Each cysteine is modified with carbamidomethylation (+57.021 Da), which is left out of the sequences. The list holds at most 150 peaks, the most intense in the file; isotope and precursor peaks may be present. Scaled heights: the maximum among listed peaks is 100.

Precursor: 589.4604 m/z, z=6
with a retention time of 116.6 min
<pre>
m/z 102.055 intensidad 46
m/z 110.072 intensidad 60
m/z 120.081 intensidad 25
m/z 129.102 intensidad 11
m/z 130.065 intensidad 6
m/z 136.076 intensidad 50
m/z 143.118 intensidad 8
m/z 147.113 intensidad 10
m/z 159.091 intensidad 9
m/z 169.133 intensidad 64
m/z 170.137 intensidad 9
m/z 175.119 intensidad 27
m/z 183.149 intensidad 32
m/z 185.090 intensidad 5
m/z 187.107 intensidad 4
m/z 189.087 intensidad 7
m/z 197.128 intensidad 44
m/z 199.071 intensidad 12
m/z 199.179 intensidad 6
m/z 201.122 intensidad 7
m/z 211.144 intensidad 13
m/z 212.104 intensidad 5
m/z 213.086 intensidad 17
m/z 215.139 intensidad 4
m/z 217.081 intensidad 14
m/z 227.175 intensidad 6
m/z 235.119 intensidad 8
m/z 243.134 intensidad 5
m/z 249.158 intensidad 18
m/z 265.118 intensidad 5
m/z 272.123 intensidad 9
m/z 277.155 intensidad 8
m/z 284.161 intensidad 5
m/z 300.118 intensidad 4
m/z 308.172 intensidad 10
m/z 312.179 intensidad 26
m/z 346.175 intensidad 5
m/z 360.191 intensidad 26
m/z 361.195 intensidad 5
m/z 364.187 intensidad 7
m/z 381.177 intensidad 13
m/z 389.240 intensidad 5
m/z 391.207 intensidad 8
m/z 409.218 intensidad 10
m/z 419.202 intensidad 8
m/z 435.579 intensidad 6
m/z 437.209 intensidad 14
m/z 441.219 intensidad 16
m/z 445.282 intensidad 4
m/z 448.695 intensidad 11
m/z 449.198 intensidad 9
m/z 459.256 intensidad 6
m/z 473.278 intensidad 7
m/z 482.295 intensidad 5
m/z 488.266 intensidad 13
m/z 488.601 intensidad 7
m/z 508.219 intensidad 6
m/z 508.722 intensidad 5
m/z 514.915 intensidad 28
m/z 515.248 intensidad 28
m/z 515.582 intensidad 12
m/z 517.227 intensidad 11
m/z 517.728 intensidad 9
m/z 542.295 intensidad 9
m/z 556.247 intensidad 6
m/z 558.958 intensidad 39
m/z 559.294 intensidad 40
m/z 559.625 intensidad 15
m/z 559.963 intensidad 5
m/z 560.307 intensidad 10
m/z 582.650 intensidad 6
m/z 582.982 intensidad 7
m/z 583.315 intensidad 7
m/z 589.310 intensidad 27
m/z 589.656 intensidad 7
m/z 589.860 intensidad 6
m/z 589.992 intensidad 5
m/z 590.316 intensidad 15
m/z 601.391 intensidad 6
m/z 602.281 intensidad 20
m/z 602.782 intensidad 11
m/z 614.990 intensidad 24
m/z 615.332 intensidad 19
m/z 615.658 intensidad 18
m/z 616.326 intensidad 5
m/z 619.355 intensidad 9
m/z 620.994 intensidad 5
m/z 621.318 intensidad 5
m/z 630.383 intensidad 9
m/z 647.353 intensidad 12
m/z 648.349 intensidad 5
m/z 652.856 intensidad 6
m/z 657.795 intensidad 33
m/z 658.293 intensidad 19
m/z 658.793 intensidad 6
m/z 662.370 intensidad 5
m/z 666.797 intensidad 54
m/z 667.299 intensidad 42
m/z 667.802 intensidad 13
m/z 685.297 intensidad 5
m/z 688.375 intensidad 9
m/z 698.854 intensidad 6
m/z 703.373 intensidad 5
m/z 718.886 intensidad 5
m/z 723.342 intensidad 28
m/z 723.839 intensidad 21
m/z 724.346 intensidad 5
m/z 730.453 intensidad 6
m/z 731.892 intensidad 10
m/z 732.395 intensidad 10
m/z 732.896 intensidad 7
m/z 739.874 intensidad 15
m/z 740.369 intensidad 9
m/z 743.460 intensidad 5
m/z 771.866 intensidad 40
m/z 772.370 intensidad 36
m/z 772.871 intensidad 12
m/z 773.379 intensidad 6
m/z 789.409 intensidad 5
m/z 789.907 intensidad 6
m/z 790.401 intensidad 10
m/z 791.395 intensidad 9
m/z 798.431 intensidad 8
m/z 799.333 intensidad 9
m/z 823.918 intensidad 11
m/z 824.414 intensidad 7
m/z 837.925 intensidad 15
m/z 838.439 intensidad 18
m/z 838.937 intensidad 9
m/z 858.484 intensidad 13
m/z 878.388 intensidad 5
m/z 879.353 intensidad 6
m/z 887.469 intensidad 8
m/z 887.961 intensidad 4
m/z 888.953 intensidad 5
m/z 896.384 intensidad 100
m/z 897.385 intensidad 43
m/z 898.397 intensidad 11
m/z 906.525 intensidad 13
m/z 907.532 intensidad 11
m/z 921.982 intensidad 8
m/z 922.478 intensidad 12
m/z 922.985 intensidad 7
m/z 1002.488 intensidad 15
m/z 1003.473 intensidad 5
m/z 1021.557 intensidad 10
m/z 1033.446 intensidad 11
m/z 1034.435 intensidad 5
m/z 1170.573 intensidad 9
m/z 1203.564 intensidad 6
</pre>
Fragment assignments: 175.119 = y(1), 312.179 = y(2), 441.219 = y(3), 556.247 = y(4), 685.297 = y(5), 799.333 = y(6), 896.384 = y(7), 448.695 = y(7)++, 1033.446 = y(8), 517.227 = y(8)++, 1203.564 = y(10), 602.281 = y(10)++, 666.797 = y(11)++, 723.342 = y(12)++, 771.866 = y(13)++, 514.915 = y(13)+++, 197.128 = b(2), 360.191 = b(3), 473.278 = b(4), 560.307 = b(5), 652.856 = b(11)++, 435.579 = b(11)+++, 688.375 = b(12)++, 459.256 = b(12)+++, 731.892 = b(13)++, 488.266 = b(13)+++, 837.925 = b(15)++, 558.958 = b(15)+++, 887.469 = b(16)++, 620.994 = b(17)+++, 879.353 = y(7)-NH3, 508.219 = y(8)-H2O++, 657.795 = y(11)-H2O++, 542.295 = b(5)-H2O, 921.982 = b(17)-H2O++, 169.133 = a(2), 445.282 = a(4), 183.149 = int LP-CO, 185.090 = int SP, 187.107 = int VS, 189.087 = int SE-CO, 199.071 = int SE-H2O, 201.122 = int IS, 211.144 = int LP, 212.104 = int PN, 213.086 = int PD, 215.139 = int IE-CO, 217.081 = int SE, 235.119 = int PH, 243.134 = int IE, 249.158 = int YI-CO, 277.155 = int YI, 300.118 = int SPD, 308.172 = int GLH, 346.175 = int YIS-H2O, 364.187 = int YIS, 409.218 = int LHAS, 647.353 = int PIEGLH, 102.055 = imm(E), 110.072 = imm(H), 120.081 = imm(F), 136.076 = imm(Y), 170.137 = a(2) 13C, 361.195 = b(3) 13C, 449.198 = y(7)++ 13C, 488.601 = b(13)+++ 13C, 508.722 = y(8)-H2O++ 13C, 515.248 = y(13)+++ 13C, 515.582 = y(13)+++ 13C2, 517.728 = y(8)++ 13C, 559.294 = b(15)+++ 13C, 559.625 = b(15)+++ 13C2, 559.963 = b(15)+++ 13C3, 602.782 = y(10)++ 13C, 658.293 = y(11)-H2O++ 13C, 658.793 = y(11)-H2O++ 13C2, 667.299 = y(11)++ 13C, 667.802 = y(11)++ 13C2, 723.839 = y(12)++ 13C, 724.346 = y(12)++ 13C2, 732.395 = b(13)++ 13C, 732.896 = b(13)++ 13C2, 772.370 = y(13)++ 13C, 772.871 = y(13)++ 13C2, 773.379 = y(13)++ 13C3, 897.385 = y(7) 13C, 922.478 = b(17)-H2O++ 13C, 922.985 = b(17)-H2O++ 13C2
Possible identities: {"PVYISLPHFLHASPDVSEPIEGLHPNEDEHR": "high, 99%"}
Mods: none
Chemical formula: C159H235N43O49
Explained intensity: 73%
Source protein: Platelet glycoprotein 4 (Cd36, Q08857)
Precursor neutral mass: 3530.719 Da
Order not shown by the fragments: P1-V2, L6-H11, P14-D15, G22-L23

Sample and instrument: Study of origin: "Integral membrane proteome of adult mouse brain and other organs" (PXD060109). Organism of origin: Mus musculus. Conditions of this sample: genotype: wild type; material: lung; extract: integral membrane fraction (carbonate-extracted); time: adult. The proteins underwent trypsin digestion.